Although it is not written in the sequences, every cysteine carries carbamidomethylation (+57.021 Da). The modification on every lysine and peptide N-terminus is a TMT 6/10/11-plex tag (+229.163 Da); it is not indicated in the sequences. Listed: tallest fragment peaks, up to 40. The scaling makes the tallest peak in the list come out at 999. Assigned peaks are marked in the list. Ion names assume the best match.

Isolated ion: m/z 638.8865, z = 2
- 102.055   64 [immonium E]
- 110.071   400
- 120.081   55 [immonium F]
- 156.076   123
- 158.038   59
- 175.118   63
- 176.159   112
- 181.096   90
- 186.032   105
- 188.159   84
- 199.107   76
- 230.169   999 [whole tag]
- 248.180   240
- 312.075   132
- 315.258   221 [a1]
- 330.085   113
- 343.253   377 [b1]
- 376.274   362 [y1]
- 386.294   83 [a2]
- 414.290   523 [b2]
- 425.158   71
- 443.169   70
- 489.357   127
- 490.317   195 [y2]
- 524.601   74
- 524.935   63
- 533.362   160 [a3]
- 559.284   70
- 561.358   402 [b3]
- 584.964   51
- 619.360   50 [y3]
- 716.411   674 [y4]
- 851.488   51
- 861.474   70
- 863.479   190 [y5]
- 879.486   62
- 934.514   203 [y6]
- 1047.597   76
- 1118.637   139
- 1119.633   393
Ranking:
1. LAFPENK	almost certain, 99%
PTMs: only the fixed ones | Formula: C54[13C]8H99N11[15N]2O15 | Theoretical neutral mass: 1275.7593 Da | Precursor error: -0.6 ppm | Matched intensity: 61% | Bond coverage: 6 of 6 | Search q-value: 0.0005 | Taxon: Nematostella vectensis | Observed mass: 1275.758 Da | Order not shown by the fragments: none

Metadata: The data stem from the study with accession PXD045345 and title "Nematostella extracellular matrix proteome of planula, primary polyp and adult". Sample origin: Nematostella vectensis. Sample details: material: decellularized mesoglea (extracellular matrix). For digestion, trypsin was used. Data acquired on Q Exactive.